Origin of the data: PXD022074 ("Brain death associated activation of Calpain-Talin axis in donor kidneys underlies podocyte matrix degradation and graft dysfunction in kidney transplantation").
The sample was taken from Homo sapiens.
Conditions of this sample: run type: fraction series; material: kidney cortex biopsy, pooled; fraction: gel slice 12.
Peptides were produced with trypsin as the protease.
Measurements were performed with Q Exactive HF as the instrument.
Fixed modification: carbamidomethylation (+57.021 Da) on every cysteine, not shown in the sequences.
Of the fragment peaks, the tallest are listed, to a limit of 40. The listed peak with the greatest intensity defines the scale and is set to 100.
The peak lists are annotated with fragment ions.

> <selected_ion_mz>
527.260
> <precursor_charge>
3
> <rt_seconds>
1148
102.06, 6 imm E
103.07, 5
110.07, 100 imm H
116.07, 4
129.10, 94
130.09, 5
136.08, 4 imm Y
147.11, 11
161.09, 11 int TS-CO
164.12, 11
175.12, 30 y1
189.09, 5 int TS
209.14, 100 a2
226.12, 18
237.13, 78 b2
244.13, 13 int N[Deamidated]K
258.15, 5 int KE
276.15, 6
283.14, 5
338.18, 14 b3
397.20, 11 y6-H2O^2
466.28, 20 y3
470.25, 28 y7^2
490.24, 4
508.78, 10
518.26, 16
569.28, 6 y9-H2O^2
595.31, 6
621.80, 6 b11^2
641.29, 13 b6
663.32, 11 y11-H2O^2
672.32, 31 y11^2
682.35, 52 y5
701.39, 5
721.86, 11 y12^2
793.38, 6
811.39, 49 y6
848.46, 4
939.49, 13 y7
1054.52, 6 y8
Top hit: HVTSTN[Deamidated]KESEKYR
Match confidence: 0.99
Modified residues: deamidation on N6
Elemental formula: C66H106N20O25
Explained intensity: 75%
Bond coverage: 10 of 12
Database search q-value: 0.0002
Source protein: Tubulointerstitial nephritis antigen (TINAG, Q9UJW2)
Species: Homo sapiens
Precursor neutral mass: 1578.758 Da
Stretches of unproven order: S4-T5, S9-E10